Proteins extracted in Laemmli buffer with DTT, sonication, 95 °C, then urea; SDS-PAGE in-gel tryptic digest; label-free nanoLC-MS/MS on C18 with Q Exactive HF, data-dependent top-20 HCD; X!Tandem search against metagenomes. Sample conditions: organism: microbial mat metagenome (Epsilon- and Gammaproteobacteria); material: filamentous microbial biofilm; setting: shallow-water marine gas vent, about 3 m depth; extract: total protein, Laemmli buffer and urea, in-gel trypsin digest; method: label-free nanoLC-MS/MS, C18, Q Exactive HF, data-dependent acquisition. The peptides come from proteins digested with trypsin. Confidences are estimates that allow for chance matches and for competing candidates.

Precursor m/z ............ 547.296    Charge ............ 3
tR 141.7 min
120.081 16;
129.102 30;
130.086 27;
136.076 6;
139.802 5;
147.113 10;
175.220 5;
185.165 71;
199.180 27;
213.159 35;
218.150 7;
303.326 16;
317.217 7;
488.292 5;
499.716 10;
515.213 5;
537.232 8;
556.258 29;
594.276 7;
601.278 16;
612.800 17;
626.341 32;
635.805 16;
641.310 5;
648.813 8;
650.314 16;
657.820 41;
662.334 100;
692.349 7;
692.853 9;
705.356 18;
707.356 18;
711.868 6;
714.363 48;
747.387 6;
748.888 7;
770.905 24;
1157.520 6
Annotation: y1 = 147.11; y2 = 218.15; y3 = 317.22; y12^2 = 601.28; y13^2 = 657.82; y14^2 = 714.36; y15^2 = 770.91; b2 = 213.16; y1-H2O = 129.10; y1-NH3 = 130.09; y13-H2O^2 = 648.81; y14-H2O^2 = 705.36; a2 = 185.17; imm F = 120.08
Assignment: VLIIGGAIANFTDVAK plus a calcium ion in place of two protons (+37.947 Da), site not determined
Certainty: 40%
Measured neutral mass: 1638.866 Da